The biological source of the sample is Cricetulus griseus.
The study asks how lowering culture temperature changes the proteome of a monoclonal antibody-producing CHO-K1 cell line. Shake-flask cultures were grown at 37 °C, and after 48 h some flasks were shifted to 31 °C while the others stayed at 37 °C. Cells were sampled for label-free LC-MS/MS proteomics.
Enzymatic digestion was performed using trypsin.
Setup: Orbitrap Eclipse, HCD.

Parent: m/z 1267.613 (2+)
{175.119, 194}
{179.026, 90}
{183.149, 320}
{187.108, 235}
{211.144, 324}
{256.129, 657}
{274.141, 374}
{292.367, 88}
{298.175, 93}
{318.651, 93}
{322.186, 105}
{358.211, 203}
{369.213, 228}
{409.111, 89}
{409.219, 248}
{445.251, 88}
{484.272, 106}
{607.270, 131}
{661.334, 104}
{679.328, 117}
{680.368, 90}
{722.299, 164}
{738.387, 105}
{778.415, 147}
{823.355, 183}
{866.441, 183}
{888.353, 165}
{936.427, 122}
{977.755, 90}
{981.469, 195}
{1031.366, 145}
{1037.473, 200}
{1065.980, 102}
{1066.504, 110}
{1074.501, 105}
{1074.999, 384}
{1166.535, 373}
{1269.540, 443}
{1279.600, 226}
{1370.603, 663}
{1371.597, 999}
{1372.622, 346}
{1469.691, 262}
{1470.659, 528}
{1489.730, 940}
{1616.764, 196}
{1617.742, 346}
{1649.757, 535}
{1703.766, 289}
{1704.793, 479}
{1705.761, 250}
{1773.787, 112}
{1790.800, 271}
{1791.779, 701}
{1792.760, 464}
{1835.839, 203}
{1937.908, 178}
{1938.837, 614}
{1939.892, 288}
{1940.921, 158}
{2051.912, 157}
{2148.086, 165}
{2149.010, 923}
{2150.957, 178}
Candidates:
- SVSLPIFSSFVTC[Carbamidomethyl]QDENTLSFR, high, 99%
Mods: carbamidomethylation on C13
Theoretical neutral mass: 2533.2159 Da
Share of listed intensity explained: 36%
Bond coverage: 16 of 21
Source protein: Ribosomal L1 domain-containing protein 1 (Rsl1d1, G3GWL7)
Taxon: Cricetulus griseus
Precursor neutral mass: 2533.211 Da
Residues the ladder does not order: S1-V2, C13-Q14, E16-L19
Matched peaks: 175.119 y1, 322.186 y2, 409.219 y3, 866.441 y7, 981.469 y8, 1269.540 y10, 1370.603 y11, 1469.691 y12, 1616.764 y13, 1703.766 y14, 1790.800 y15, 1937.908 y16, 1074.501 y18++, 187.108 b2, 274.141 b3, 484.272 b5, 1773.787 y15-NH3, 1065.980 y18-NH3++, 256.129 b3-H2O, 369.213 b4-H2O, 298.175 internal-SLP, 358.211 internal-PIF, 1371.597 y11 iso1